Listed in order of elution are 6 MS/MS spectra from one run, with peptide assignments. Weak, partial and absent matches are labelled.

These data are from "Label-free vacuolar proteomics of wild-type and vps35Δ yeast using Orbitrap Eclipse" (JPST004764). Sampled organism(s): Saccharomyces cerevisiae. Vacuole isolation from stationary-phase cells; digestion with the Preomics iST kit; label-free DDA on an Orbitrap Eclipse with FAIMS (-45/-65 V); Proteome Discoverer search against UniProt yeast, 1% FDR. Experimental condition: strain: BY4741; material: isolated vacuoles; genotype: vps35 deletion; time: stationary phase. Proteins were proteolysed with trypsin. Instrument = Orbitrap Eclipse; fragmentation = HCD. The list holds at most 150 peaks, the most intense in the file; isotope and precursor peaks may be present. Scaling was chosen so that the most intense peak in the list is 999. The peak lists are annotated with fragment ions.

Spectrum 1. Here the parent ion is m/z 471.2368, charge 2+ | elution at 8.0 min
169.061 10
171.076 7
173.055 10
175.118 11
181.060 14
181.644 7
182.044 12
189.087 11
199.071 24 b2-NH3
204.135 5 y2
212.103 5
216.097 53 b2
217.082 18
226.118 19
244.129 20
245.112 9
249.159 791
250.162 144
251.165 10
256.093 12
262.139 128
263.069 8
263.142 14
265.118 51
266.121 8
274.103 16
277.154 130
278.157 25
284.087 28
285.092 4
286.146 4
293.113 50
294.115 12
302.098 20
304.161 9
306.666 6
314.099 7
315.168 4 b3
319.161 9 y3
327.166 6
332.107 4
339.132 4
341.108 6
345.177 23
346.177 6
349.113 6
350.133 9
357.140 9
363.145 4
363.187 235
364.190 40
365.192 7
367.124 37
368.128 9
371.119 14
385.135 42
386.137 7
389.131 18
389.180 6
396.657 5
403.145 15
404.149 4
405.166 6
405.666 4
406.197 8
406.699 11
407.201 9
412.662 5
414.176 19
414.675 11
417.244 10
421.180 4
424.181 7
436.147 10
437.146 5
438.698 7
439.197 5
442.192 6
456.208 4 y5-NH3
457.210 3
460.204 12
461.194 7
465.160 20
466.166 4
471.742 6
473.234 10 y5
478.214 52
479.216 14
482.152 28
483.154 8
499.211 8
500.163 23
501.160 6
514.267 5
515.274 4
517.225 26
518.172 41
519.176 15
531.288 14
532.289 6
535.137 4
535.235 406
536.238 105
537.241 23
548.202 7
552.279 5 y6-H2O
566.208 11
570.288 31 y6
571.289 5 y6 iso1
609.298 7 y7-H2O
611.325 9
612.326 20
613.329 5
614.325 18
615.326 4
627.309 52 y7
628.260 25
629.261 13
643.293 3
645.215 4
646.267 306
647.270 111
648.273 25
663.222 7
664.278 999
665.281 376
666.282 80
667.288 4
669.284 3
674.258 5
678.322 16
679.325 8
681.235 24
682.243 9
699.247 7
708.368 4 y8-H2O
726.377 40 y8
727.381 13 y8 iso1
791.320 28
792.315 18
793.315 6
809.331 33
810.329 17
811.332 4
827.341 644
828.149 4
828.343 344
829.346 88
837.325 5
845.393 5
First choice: SQVGPPGDGK [0.40]

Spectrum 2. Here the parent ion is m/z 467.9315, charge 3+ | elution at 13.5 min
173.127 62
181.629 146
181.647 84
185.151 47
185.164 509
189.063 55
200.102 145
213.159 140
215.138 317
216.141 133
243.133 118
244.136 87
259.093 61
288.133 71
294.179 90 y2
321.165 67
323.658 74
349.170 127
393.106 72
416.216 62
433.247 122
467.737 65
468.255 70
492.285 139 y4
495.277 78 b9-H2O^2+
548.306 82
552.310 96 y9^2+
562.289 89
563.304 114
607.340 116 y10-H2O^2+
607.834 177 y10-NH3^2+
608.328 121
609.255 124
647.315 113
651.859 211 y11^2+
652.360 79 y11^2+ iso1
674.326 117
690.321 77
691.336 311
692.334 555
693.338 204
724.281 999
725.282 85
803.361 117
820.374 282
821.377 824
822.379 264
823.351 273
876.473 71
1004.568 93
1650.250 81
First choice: VAQVQK[+57.0215]QAPTFK [0.35]

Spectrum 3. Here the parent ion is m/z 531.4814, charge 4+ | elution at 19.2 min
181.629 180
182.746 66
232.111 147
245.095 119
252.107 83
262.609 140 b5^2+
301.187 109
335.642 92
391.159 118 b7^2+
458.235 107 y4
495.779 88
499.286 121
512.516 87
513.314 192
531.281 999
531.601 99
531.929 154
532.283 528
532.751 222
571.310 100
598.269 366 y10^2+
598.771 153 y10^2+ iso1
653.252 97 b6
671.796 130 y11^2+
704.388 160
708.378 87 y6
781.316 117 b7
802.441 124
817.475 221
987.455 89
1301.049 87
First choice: PSHSDEQFDQEDHIDAPR [0.90]
Modifications: none
Bond coverage: 6 of 17
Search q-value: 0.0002
Species: Saccharomyces cerevisiae

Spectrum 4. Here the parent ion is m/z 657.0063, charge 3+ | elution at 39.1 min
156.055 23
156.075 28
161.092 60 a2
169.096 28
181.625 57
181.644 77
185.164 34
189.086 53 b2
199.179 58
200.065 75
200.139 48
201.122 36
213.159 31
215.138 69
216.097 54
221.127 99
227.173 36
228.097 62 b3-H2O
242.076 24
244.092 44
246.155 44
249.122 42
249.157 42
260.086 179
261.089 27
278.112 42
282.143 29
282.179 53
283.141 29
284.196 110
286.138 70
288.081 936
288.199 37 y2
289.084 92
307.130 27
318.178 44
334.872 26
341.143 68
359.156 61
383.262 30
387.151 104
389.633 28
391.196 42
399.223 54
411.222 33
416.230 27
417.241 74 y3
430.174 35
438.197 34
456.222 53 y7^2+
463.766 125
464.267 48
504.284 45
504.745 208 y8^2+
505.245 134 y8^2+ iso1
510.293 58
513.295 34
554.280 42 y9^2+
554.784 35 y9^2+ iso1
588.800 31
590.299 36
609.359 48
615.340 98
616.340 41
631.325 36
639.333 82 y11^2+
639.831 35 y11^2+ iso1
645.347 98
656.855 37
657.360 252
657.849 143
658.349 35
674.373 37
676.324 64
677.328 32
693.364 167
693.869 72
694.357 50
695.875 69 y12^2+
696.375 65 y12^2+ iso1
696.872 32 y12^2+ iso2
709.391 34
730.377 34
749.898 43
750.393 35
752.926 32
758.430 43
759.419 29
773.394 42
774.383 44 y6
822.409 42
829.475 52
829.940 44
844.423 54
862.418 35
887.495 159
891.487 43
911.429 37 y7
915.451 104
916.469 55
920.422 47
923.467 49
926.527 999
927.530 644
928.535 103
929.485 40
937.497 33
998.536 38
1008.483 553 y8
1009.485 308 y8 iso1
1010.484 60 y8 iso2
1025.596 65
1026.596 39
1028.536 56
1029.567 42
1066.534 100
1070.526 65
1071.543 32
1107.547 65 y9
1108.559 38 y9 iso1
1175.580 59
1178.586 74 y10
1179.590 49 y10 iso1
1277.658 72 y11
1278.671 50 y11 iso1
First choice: STGGYIIVAVPHENNELR [0.99]
Modifications: none
Bond coverage: 10 of 17
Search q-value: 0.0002
Species: Saccharomyces cerevisiae

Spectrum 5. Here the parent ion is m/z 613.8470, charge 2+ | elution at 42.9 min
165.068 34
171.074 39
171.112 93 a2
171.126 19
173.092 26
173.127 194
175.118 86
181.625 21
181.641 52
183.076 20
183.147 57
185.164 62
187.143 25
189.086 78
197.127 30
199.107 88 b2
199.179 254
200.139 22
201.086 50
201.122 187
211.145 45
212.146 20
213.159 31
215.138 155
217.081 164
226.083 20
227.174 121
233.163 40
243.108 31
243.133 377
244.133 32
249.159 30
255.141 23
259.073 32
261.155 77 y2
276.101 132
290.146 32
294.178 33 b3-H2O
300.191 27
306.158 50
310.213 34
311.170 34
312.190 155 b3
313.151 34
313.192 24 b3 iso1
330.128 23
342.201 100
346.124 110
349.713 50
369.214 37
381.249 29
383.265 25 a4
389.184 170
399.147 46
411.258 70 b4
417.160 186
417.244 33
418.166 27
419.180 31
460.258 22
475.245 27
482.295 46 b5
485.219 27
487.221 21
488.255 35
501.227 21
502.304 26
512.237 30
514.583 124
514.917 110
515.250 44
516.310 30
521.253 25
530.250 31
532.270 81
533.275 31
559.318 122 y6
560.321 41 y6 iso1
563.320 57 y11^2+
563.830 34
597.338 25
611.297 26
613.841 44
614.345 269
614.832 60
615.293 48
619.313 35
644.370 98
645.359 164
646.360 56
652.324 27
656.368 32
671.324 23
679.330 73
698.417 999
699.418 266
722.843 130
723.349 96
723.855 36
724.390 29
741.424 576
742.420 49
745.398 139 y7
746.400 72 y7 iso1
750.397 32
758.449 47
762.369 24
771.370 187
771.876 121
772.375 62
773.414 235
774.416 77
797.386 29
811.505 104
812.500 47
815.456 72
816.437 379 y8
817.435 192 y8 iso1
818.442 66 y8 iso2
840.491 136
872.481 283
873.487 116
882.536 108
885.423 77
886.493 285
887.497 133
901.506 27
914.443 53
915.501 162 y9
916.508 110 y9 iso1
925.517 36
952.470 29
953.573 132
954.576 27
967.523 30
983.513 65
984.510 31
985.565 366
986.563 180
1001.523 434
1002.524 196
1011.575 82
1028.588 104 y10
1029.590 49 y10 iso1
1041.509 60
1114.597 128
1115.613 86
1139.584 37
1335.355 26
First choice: TPLVAWGAGLNK [0.99]
Modifications: none
Bond coverage: 7 of 11
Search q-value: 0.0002
Species: Saccharomyces cerevisiae

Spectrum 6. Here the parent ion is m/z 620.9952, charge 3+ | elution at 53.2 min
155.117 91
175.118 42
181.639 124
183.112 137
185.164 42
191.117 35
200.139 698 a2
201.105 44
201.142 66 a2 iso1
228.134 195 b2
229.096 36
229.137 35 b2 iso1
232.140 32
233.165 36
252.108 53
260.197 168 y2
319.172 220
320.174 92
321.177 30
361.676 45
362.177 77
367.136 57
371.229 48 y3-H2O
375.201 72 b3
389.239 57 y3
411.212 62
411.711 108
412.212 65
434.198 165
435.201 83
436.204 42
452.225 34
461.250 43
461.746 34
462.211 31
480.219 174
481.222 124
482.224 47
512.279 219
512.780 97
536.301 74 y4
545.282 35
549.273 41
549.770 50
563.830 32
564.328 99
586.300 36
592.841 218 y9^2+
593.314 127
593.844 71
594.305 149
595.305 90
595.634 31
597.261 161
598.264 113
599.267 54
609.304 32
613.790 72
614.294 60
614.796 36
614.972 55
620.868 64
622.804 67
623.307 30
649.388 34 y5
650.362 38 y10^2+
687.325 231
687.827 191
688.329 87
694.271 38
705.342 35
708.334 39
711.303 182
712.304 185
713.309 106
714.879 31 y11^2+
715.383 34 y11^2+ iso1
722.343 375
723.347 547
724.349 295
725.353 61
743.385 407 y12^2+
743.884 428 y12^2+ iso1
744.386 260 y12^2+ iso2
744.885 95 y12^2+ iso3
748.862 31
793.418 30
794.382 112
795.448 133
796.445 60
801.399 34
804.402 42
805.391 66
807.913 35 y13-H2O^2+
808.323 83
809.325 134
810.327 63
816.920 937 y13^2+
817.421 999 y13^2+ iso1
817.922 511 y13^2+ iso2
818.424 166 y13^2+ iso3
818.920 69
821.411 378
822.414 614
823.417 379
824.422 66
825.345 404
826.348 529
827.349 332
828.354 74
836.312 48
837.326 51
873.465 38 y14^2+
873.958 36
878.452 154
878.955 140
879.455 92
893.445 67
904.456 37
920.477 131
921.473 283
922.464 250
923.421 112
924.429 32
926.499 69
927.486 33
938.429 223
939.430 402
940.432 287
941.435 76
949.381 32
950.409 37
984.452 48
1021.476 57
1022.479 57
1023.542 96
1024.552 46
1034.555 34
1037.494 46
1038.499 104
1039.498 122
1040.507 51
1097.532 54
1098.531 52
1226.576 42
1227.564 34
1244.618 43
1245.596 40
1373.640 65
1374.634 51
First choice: NLFGEDLREHLFEIK as its M+1 isotope [0.99]
Modifications: none
Bond coverage: 10 of 14
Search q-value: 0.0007
Species: Saccharomyces cerevisiae